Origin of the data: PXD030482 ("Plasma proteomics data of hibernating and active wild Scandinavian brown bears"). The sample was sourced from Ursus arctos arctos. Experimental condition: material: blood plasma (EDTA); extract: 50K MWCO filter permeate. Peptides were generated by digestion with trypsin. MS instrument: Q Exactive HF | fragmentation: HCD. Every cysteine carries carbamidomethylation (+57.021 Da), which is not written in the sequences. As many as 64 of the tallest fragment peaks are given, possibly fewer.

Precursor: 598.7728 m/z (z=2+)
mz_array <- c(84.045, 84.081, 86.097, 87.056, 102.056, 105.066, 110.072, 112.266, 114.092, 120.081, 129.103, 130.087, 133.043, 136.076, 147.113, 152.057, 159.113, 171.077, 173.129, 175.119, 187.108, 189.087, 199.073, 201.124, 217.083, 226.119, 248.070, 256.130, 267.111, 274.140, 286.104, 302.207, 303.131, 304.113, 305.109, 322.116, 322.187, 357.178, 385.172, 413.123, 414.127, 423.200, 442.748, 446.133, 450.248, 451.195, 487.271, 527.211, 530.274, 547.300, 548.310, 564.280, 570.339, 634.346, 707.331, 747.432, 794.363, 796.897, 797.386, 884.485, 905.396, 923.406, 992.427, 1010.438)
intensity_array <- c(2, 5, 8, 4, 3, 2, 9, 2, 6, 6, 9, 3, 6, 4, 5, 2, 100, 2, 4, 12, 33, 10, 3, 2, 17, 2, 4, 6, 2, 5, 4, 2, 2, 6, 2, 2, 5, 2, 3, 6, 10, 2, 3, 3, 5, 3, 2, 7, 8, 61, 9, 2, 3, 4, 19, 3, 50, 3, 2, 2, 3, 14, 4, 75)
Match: SVSESCPGAFR (confidence 99%)
Modified residues: only the fixed ones | Chemical formula: C49H77N15O18S | Precursor mass error: +1.6 ppm | Explained intensity: 76% | Backbone bonds with an ion: 8 of 10 | Stretches of unproven order: S1-V2, G8-A9
Fragment assignments: 159.113 a2 | 1010.438 y9 | 547.300 y5 | 794.363 y7 | 187.108 b2 | 707.331 y6 | 217.083 internal SE | 923.406 y8 | 175.119 y1 | 189.087 internal SE-CO | 530.274 y5-NH3 | 256.130 b3-H2O | 120.081 imm(F) | 133.043 imm(C(cam)) | 304.113 internal SES | 274.140 b3 | 322.187 y2 | 450.248 y4 | 992.427 y9-H2O | 248.070 internal SC | 286.104 internal SES-H2O | 385.172 b4-H2O | 199.073 internal SE-H2O | 102.056 imm(E) | 905.396 y8-H2O | 84.045 imm(E-H2O) | 226.119 internal PGA